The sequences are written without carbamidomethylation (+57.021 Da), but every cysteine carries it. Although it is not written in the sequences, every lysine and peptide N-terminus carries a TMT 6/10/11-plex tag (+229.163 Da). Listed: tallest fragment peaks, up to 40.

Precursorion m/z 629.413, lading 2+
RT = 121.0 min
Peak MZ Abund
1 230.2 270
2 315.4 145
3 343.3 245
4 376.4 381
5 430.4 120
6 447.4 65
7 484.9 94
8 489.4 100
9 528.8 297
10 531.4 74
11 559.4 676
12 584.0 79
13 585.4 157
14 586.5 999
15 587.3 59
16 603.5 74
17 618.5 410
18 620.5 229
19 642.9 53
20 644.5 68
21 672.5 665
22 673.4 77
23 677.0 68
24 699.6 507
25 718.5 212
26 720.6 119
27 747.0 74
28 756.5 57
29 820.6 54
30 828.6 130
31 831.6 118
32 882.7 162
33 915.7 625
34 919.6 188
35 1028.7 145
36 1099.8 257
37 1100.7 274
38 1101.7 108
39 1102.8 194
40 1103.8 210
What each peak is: 586.5 (y3), 559.4 (b3), 672.5 (b4), 915.7 (y6), 699.6 (y4), 376.4 (y1), 343.3 (b1), 620.5 (p-H2O²⁺), 882.7 (b6), 315.4 (a1), 828.6 (y5), 430.4 (b2), 489.4 (y2), 673.4 (b4 isotope), 531.4 (a3), 644.5 (a4)
Putative IDs:
  ISELPLK, probability 0.99
Calculated monoisotopic mass: 1256.8110 Da | From protein: Zinc finger protein 407 (ZNF407, Q9C0G0) | Precursor neutral mass: 1256.811 Da | Order not fixed by the main ion series: none

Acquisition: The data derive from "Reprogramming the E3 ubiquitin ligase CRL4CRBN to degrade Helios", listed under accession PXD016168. The sample derives from Homo sapiens. The sample: run type: fraction series; strain: Jurkat; material: cells; health: T-cell acute lymphoblastic leukemia cell line; time: 4 hours; tmt channels: vehicle (DMSO) x3, ALV1 1 µM, ALV2 1 µM; fraction: 14. Protein digestion was performed with trypsin. Instrument used: Orbitrap Fusion Lumos. Fragmentation used: CID. MS2 resolution: low (0.5 m/z tolerance).